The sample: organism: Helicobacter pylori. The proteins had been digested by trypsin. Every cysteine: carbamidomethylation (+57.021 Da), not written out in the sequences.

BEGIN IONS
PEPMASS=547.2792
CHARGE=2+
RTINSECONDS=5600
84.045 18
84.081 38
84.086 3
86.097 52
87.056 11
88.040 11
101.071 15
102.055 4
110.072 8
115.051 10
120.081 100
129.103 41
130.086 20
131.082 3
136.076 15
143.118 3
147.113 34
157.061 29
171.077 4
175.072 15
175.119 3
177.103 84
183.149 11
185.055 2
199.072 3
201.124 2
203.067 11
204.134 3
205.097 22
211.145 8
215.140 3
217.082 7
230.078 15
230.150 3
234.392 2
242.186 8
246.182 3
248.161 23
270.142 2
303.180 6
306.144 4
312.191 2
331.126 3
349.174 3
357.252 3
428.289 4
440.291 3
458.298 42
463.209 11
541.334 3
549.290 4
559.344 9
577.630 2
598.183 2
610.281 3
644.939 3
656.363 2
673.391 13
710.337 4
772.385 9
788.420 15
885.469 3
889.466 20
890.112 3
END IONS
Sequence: GFTDNTPLTK [almost certain, 99%]
Theoretical neutral mass: 1092.5451 Da | Matched intensity: 73% | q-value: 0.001 | Order not fixed by the main ion series: G1-F2, P7-L8
Peak labels: y1 at 147.113; y2 at 248.161; y4 at 458.298; y5 at 559.344; y6 at 673.391; y7 at 788.420; y8 at 889.466; b2 at 205.097; b3 at 306.144; y1-H2O at 129.103; y1-NH3 at 130.086; y2-H2O at 230.150; y4-H2O at 440.291; y5-H2O at 541.334; y6-NH3 at 656.363; a2 at 177.103; internal PL-CO at 183.149; internal TD-H2O at 199.072; internal PL at 211.145; internal LT at 215.140; internal TD at 217.082; internal DN at 230.078; internal TPL at 312.191; internal TDN at 331.126; K-NH3 immonium at 84.081; L/I immonium at 86.097; N immonium at 87.056; D immonium at 88.040; F immonium at 120.081